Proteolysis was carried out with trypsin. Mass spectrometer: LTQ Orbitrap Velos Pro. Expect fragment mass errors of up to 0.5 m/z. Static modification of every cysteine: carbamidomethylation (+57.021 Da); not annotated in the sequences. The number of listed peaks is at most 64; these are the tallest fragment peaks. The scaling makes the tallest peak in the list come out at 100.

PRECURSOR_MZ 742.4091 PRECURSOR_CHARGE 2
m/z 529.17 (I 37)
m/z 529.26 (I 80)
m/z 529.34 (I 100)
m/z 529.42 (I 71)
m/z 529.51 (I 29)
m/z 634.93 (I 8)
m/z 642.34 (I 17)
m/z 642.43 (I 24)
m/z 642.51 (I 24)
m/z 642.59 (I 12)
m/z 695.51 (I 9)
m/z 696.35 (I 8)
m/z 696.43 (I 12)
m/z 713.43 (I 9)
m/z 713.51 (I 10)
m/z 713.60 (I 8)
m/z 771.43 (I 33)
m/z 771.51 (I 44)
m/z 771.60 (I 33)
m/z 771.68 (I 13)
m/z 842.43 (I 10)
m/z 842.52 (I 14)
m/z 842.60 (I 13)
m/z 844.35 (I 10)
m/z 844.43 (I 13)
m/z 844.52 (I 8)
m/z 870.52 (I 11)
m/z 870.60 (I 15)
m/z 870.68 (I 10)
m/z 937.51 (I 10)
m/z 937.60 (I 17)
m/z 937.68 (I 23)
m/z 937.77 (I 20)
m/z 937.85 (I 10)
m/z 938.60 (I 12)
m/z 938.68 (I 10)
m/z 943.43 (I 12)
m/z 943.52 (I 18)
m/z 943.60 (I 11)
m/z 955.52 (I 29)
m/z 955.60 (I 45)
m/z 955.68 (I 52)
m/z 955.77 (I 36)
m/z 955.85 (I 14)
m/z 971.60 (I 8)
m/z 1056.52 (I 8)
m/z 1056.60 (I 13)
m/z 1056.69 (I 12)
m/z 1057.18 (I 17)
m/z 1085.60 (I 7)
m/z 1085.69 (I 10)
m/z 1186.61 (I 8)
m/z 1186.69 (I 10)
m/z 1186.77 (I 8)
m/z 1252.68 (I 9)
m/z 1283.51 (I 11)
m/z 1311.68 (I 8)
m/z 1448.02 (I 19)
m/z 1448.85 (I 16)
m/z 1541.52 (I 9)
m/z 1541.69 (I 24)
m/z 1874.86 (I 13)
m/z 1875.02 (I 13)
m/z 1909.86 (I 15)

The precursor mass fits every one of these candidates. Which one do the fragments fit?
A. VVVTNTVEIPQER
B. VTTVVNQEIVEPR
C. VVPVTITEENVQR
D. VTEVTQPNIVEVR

Answer: A
b and y ions matched to peaks: 10 for A, 3 for B, 0 for C and 2 for D.

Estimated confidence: 0.99
Marked peaks: y4 529.34; y5 642.43; b7-H2O 695.51; b7-NH3 696.43; b7 713.51; y6 771.51; b8 842.52; y7 870.60; b9-H2O 937.68; b9 955.68; y8 971.60; y9 1085.69; y10 1186.69